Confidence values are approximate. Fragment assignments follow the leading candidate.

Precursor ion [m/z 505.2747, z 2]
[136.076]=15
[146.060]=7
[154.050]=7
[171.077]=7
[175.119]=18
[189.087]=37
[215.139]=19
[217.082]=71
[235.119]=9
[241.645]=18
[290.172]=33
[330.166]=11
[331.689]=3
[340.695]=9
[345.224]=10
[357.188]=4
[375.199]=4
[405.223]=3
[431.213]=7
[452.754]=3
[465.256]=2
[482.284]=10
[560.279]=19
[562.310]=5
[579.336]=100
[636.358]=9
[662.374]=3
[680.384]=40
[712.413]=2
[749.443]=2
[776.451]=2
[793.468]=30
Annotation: y1+ at 175.119, y3+ at 345.224, y4+ at 482.284, y4++ at 241.645, y5+ at 579.336, y5++ at 290.172, y6+ at 680.384, y6++ at 340.695, y7+ at 793.468, b2+ at 217.082, b3+ at 330.166, b4+ at 431.213, y4-NH3+ at 465.256, y5-NH3+ at 562.310, y6-H2O+ at 662.374, y6-H2O++ at 331.689, y8-H2O++ at 452.754, a2+ at 189.087, int. IT at 215.139, int. PH at 235.119, int. PHAV at 405.223
Ranking:
1. SEITPHAVR - 99%
Chemical formula: C43H72N14O14
Matched intensity: 85%
Neutral mass: 1008.535 Da

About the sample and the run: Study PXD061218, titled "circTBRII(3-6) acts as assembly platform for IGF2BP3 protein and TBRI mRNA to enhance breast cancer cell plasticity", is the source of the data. In terms of species, the sample is from Homo sapiens. Recorded for this sample: strain: MDA-MB-231; material: cell lysate; extract: RNA pull-down with biotinylated antisense probe, on-bead tryptic digest. The protease used was trypsin. Which instrument and fragmentation? Orbitrap Exploris 480 and HCD.